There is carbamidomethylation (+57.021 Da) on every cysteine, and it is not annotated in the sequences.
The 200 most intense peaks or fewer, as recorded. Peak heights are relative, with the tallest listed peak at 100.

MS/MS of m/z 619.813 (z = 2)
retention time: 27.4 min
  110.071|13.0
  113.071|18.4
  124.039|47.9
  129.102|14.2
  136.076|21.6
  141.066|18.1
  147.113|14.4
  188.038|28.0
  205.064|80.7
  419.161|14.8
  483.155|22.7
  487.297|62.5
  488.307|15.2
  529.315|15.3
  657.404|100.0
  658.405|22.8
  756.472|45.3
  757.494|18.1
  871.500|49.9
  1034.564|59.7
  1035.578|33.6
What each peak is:
147.113 → y1 +K
487.297 → y4 +PSR
657.404 → y6 +GL
756.472 → y7 +V
871.500 → y8 +D
1034.564 → y9 +Y
205.064 → b2 +GM[+15.9949]
483.155 → b4 +YD
129.102 → y1-H2O
141.066 → b2-CH4SO
136.076 → Y immonium
658.405 → y6 M+1
ID: GM[+15.9949]YDVGLPSRK (99%)
Modified residues: oxidation on M2 | Monoisotopic mass: 1237.6125 Da | Explained intensity: 71% | Bond coverage: 6 of 10 | Protein match: UDP-N-acetylhexosamine pyrophosphorylase (UAP1, Q16222) | Location: 123-133 | Order not fixed by the main ion series: G1-M2, G6-L7, P8-R10

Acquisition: The sample was taken from Homo sapiens. The protein sample was treated with trypsin for digestion. Fragmentation was carried out by HCD.